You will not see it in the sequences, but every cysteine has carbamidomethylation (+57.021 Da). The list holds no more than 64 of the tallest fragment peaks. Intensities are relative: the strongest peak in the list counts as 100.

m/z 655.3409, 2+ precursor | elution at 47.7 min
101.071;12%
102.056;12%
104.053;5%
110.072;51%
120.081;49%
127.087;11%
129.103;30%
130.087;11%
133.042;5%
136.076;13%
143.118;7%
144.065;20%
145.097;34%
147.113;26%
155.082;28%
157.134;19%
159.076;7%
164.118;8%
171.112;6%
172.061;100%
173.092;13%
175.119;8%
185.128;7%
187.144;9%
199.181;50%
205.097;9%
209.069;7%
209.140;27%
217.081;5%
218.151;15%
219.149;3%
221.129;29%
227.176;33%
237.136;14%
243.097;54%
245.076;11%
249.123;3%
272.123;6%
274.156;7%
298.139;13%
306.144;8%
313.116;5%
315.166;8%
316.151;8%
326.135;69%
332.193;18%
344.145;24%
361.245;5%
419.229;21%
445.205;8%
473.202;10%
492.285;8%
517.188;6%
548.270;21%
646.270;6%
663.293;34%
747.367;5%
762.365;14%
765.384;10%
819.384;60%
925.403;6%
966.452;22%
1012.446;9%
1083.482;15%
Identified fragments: y1 147.11 | y3 361.25 | y4 492.29 | y7 765.38 | y9 1012.45 | y10 1083.48 | b2 227.18 | y1-H2O 129.10 | y1-NH3 130.09 | y7-H2O 747.37 | a2 199.18 | imm. M 104.05 | imm. C(cam) 133.04
Rank 1: LLASCSADMTIK (prob. 90%)
Protein: Platelet-activating factor acetylhydrolase IB subunit beta (PAFAH1B1, B0LSW3)
Residues the ladder does not order: S4-C5, S6-D8, T10-I11

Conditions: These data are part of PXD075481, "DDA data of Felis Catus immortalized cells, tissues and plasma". Source species: Felis catus. Resource study building a PeptideAtlas of the domestic cat proteome from immortalized feline cell lines, several tissues and serum using DDA proteomics. Tissues come from a single healthy cat, acquired as technical replicate runs; the aim is identification coverage, not comparison between groups. The digesting enzyme was trypsin. The instrument in this experiment was Q Exactive HF; ions were fragmented by HCD.